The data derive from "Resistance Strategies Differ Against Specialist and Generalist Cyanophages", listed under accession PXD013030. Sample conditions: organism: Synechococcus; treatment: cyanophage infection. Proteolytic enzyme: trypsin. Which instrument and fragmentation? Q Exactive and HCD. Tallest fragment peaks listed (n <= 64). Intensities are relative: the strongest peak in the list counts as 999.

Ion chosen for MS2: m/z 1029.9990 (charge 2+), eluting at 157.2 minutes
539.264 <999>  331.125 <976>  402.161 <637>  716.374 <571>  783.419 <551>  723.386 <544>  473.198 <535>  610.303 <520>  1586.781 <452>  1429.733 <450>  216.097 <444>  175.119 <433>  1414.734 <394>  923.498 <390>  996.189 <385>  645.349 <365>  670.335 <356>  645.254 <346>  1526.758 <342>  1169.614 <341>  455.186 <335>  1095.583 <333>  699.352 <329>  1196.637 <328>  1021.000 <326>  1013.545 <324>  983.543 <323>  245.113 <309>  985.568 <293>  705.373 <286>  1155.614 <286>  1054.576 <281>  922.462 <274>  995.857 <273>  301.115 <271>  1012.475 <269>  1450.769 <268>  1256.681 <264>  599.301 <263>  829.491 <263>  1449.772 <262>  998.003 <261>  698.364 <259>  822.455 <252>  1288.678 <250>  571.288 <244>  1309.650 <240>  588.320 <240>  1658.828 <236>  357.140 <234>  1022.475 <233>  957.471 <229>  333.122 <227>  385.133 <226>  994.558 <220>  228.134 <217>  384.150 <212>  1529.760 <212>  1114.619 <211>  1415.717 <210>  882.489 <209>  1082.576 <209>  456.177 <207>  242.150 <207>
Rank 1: LESADNPAM(+15.99)EGVAIAAEQVK, probability 90%
Molecular formula: C86H143N23O33S
Monoisotopic mass: 2057.9939 Da
Mass error: -5.1 ppm
Measured neutral mass: 2057.983 Da
Residues whose order the peaks leave open: L1-A4, D5-N6, P7-M9, G11-V12, A13-I14, A15-K20
Fragment ions: 645.349 -> y6; 829.491 -> y8; 985.568 -> y10; 998.003 -> parent-CH4SO++; 1021.000 -> parent-H2O++; 1114.619 -> y11; 1429.733 -> y14; 1526.758 -> y15-NH3; 1658.828 -> y16